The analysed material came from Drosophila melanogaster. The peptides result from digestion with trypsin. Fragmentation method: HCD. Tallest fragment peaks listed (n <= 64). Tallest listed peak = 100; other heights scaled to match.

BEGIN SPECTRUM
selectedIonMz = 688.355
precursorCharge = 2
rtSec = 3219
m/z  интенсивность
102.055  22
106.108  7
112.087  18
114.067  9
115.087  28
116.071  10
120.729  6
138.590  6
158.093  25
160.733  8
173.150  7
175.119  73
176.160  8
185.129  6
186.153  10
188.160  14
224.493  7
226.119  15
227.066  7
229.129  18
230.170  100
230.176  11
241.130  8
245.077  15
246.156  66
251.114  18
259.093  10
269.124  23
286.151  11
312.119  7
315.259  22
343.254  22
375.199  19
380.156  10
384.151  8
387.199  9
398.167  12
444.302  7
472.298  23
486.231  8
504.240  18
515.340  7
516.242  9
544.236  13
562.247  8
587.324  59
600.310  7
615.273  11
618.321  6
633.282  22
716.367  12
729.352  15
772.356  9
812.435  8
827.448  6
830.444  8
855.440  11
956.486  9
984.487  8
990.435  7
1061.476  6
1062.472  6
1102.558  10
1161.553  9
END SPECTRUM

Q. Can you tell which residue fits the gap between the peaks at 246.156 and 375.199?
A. Delta = 129.043; match: glutamate (E) (residue mass 129.043).

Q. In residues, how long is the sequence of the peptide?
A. Length: 9 residues.

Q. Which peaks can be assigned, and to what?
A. 102.055 -> immonium E, 112.087 -> immonium R-NH3, 158.093 -> y1-NH3+, 175.119 -> y1+, 227.066 -> internal ED-H2O, 229.129 -> y2-NH3+, 230.170 -> intact tag, 245.077 -> internal ED, 246.156 -> y2+, 259.093 -> internal EE, 286.151 -> internal ER, 315.259 -> a1+, 343.254 -> b1+, 375.199 -> y3+, 444.302 -> a2+, 472.298 -> b2+, 486.231 -> y4-H2O+, 504.240 -> y4+, 544.236 -> internal EREE, 587.324 -> b3+, 716.367 -> b4+, 772.356 -> y6-NH3+, 855.440 -> b5-NH3+, 984.487 -> b6-NH3+

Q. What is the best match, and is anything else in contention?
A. [TMT6plex]-LEDEREEAR - almost certain

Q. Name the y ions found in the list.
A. y1, y2, y3 and y4.

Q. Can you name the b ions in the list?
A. b1, b2, b3 and b4.